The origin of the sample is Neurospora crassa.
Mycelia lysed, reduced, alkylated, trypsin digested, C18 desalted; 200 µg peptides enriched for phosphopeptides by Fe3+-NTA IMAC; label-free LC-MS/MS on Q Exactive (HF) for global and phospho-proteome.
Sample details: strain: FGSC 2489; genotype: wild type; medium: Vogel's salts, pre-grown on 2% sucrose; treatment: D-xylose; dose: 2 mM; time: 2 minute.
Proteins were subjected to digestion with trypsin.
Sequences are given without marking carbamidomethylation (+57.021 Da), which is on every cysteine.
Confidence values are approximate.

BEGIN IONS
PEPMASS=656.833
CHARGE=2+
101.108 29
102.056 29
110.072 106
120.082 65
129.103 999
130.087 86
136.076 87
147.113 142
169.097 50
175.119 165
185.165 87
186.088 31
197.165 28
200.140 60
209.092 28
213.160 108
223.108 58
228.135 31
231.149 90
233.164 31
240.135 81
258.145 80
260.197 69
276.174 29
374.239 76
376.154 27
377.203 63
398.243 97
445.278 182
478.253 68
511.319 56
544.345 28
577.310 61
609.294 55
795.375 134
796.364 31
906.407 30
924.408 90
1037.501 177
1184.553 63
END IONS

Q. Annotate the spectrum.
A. y1+ 147.11, y3+ 377.20, y4+ 478.25, y7+ 795.38, y8+ 924.41, y10+ 1184.55, b2+ 276.17, b9+ 1037.50, y1-H2O+ 129.10, y1-NH3+ 130.09, y2-H2O+ 258.15, y8-H2O+ 906.41, a1+ 101.11, imm(E) 102.06, imm(F) 120.08

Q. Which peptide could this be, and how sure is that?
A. KFLETSETTEK, firm, 99%

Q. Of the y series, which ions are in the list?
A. y1, y3, y4, y7, y8 and y10.

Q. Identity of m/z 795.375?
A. m/z 795.375 corresponds to y7+, i.e. the last 7 residues (TSETTEK), charge 1+.